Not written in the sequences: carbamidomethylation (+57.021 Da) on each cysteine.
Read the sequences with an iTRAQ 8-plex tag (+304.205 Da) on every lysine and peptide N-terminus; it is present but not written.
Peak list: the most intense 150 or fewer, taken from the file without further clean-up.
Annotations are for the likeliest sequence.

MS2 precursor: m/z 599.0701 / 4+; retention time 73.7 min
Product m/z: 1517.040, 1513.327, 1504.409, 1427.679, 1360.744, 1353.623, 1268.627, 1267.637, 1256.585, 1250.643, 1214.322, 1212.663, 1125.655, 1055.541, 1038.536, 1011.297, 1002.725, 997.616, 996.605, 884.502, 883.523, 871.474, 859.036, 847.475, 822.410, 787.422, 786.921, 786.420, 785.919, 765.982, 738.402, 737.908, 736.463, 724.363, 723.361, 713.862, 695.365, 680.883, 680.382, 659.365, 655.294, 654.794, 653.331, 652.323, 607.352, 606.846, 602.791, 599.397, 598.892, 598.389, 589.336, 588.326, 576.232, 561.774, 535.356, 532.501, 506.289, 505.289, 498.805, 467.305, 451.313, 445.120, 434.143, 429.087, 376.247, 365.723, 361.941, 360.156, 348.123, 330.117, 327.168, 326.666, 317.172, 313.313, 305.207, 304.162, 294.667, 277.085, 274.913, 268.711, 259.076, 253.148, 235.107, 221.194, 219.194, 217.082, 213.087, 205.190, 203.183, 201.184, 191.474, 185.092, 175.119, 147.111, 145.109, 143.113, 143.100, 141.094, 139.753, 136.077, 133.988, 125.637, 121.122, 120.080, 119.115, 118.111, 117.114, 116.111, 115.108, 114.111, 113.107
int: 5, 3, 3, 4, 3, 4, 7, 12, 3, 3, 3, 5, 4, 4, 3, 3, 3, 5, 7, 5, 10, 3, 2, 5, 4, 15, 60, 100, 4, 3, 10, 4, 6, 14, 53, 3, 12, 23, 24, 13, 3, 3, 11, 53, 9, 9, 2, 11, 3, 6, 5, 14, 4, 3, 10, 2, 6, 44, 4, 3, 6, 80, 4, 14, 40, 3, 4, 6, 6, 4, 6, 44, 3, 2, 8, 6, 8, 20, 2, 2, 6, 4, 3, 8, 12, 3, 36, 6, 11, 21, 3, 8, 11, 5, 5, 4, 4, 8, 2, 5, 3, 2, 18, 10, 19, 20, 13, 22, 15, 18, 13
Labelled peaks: 175.119 is y(1) +R | 304.162 is y(2) +E | 736.463 is y(3) +K | 883.523 is y(4) +F | 996.605 is y(5) +L | 498.805 is y(5)(2+) | 1125.655 is y(6) +E | 1212.663 is y(7) +S | 606.846 is y(7)(2+) | 680.382 is y(8)(2+) +F | 737.908 is y(9)(2+) +D | 786.420 is y(10)(2+) +P | 871.474 is y(12)(2+) +AV | 376.247 is b(1) +A | 505.289 is b(2) +E | 652.323 is b(3) +M[Oxidation] | 723.361 is b(4) +A | 822.410 is b(5) +V | 588.326 is b(3)-CH4SO | 659.365 is b(4)-CH4SO | 695.365 is a(4) | 185.092 is internal-PD-CO | 213.087 is internal-PD | 217.082 is internal-SE | 235.107 is internal-FS | 259.076 is internal-EM[Oxidation]-H2O | 277.085 is internal-EM[Oxidation] | 348.123 is internal-EM[Oxidation]A | 360.156 is internal-PDF | 576.232 is internal-PDFSE | 305.207 is intact tag | 113.107 is reporter ion | 114.111 is reporter ion | 115.108 is reporter ion | 116.111 is reporter ion | 117.114 is reporter ion | 118.111 is reporter ion | 119.115 is reporter ion | 121.122 is reporter ion | 506.289 is b(2)+i | 589.336 is b(3)-CH4SO+i | 607.352 is y(7)(2+)+i | 653.331 is b(3)+i | 680.883 is y(8)(2+)+i | 724.363 is b(4)+i | 786.921 is y(10)(2+)+i | 787.422 is y(10)(2+)+2i | 997.616 is y(5)+i
Potential peptides: {"AEM[Oxidation]AVPDFSELFKER": "99%"}
Molecular formula: C93[13C]14H169N25[15N]2O32S; Backbone bonds with an ion: 14 of 14; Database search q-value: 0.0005; Protein: Endoplasmic reticulum transmembrane helix translocase (Atp13a1, A6KAB6); Residues: 221-235

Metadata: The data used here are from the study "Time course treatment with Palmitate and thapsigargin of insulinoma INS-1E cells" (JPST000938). Source species: Rattus rattus. Recorded for this sample: material: INS-1E insulinoma cells; strain: INS-1E. Protease for the digest: trypsin. The fragmentation method was HCD, and the measurements were made on LTQ Orbitrap Velos.